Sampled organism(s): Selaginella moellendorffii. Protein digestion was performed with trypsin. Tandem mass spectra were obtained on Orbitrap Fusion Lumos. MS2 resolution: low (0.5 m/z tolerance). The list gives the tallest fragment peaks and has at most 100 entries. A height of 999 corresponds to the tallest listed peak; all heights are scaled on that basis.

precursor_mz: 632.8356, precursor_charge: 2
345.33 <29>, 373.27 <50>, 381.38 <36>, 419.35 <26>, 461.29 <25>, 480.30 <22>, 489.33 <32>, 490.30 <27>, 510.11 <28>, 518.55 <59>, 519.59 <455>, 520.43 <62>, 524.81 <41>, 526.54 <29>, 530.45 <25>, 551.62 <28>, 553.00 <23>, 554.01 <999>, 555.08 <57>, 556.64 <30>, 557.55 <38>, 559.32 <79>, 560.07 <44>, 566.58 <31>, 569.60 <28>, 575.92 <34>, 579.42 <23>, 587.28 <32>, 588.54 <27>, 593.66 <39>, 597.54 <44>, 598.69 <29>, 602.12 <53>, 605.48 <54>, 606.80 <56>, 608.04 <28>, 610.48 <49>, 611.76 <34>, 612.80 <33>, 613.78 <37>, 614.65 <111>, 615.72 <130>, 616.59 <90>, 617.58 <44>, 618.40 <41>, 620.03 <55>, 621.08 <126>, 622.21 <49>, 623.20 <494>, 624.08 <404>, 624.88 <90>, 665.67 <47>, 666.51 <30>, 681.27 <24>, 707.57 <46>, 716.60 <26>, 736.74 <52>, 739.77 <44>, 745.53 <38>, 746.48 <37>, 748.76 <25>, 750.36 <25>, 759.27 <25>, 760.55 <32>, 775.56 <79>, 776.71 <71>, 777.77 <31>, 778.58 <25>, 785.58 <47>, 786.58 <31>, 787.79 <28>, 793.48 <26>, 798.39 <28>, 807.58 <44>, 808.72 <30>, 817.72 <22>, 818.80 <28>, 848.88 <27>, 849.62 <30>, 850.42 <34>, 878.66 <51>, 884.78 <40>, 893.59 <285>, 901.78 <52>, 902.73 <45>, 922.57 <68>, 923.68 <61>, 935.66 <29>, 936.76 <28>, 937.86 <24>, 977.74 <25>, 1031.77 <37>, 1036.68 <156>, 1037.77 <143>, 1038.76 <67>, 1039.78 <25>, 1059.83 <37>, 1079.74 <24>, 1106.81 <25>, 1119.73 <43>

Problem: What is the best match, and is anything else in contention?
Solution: ASPMADVLVFSK (confidence 90%)

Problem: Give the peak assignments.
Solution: y4 = 480.30, y10^2 = 554.01

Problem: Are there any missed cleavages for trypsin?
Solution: No site was missed.

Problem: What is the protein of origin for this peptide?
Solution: Long-chain-fatty-acid--CoA ligase (SELMODRAFT_99821, D8RRN3), residues 369 to 380; the same sequence is also encoded elsewhere (other genes: 1).

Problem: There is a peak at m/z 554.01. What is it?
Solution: Ion y10^2 is the peak at m/z 554.01: the last 10 residues (PMADVLVFSK), charge 2+.